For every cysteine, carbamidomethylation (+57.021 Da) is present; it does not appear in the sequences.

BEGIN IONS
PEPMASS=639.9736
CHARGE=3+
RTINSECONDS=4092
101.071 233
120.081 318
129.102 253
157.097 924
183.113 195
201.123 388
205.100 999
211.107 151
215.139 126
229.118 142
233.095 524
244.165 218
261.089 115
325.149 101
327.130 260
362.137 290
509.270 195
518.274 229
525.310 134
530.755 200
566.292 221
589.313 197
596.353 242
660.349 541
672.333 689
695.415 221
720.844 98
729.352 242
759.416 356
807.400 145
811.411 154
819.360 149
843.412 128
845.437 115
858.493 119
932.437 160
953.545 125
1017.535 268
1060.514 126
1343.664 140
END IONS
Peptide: TMEVNPDNPIM[+15.9949]DELRK
Certainty: highly likely, 90%
PTMs: oxidation on M11 | Formula: C79H132N22O29S2 | Theoretical neutral mass: 1916.8972 Da | Error: +0.9 ppm | Cleavages seen: 7 of 15 | Source protein: Histidine kinase/HSP90-like ATPase domain-containing protein (AXG93_4689s1050, A0A176WK91) | Residues: 608-623 | Protein's organism: Marchantia polymorpha | Neutral mass: 1916.899 Da
Identified fragments: 205.100 = a(2) | 672.333 = y(11)(2+) | 233.095 = b(2) | 362.137 = b(3) | 1017.535 = y(8) | 327.130 = int(NPD) | 129.102 = y(1)-18 | 729.352 = y(12)(2+) | 566.292 = y(9)(2+) | 509.270 = y(8)(2+) | 811.411 = y(14)-64(2+) | 807.400 = y(6) | 1343.664 = y(11) | 843.412 = y(14)(2+) | 953.545 = y(8)-64 | 720.844 = y(12)-17(2+)

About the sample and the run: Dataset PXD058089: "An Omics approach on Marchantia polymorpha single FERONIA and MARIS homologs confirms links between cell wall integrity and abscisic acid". The origin of the sample is Marchantia polymorpha. The sample: run type: fraction series; material: thallus with rhizoids; pooled conditions: Tak-1, Tak-2, Mpfer-1, Mpmri-1; extract: strong cation exchange fractionation; fraction: SCX fraction 7. The protease here was trypsin. These are HCD spectra acquired on Q Exactive Plus.